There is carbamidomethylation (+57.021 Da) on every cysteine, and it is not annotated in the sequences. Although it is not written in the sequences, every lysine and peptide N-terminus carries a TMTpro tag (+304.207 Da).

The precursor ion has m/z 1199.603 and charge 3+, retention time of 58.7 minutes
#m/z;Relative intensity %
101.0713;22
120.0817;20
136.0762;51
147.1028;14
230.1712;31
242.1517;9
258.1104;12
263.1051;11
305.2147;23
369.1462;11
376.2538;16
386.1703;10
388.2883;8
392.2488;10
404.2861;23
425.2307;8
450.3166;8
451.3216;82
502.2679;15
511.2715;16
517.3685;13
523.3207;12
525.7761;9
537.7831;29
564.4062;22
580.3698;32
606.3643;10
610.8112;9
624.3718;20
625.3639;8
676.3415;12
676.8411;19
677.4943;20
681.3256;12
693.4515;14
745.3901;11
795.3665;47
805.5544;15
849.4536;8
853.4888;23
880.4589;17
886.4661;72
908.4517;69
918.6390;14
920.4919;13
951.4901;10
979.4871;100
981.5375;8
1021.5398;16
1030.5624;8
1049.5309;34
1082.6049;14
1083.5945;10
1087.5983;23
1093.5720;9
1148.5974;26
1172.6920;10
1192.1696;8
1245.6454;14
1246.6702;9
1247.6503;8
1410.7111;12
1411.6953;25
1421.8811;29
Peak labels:
m/z 451.3216: y1
m/z 580.3698: y2
m/z 693.4515: y3
m/z 853.4888: y4
m/z 981.5375: y5
m/z 1082.6049: y6
m/z 1245.6454: y7
m/z 376.2538: b1
m/z 523.3207: b2
m/z 624.3718: b3
m/z 886.4661: b5
m/z 1049.5309: b6
m/z 1148.5974: b7
m/z 1410.7111: b9
m/z 606.3643: b3-H2O
m/z 1021.5398: a6
m/z 386.1703: int QQE
m/z 101.0713: Imm-Q
m/z 120.0817: Imm-F
m/z 136.0762: Imm-Y
m/z 305.2147: cleaved tag
Rank 1: AFTFDYVFDIDSQQEQIYTQCIEK
Estimated confidence: 99%
PTMs: only the fixed ones
Chemical formula: C151[13C]14H244N32[15N]4O51S
Share of listed intensity explained: 41%
Precursor neutral mass: 3595.787 Da
Order taken from the database: F4-D5, F8-D9, I10-I17

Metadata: This sample is of Mus musculus origin. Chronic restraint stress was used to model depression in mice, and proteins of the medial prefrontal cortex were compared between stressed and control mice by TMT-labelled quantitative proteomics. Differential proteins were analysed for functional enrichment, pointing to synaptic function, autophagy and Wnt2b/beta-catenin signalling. Sample details: material: medial prefrontal cortex. Digestion: trypsin. Instrument of acquisition: Orbitrap Fusion Lumos.